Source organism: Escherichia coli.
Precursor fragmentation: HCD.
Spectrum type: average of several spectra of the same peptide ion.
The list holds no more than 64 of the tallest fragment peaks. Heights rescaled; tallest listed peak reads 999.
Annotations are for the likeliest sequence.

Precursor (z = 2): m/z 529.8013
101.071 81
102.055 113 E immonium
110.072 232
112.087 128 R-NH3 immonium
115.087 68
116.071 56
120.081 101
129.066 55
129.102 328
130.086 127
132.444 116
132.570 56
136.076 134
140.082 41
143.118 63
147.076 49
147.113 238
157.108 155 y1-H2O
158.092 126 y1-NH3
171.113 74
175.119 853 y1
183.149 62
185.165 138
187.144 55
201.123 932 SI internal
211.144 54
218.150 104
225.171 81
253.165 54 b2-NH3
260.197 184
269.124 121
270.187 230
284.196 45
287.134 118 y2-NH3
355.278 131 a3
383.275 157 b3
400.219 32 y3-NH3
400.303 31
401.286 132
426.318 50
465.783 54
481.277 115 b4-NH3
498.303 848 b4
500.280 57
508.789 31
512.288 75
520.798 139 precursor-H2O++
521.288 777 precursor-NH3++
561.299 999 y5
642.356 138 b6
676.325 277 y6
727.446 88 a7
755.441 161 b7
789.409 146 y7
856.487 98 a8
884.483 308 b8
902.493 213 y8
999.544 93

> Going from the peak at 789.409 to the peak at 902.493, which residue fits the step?
That is a gap of 113.084, so it matches leucine or isoleucine (L/I) (residue mass 113.084).

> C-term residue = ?
The residue is arginine (R).

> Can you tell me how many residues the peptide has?
The peptide is 9 residues long.

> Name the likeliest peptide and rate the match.
RLIN(+0.98)GSIER 99%

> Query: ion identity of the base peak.
The ion y5 gives the peak at m/z 561.299; it corresponds to the last 5 residues (GSIER), charge 1+.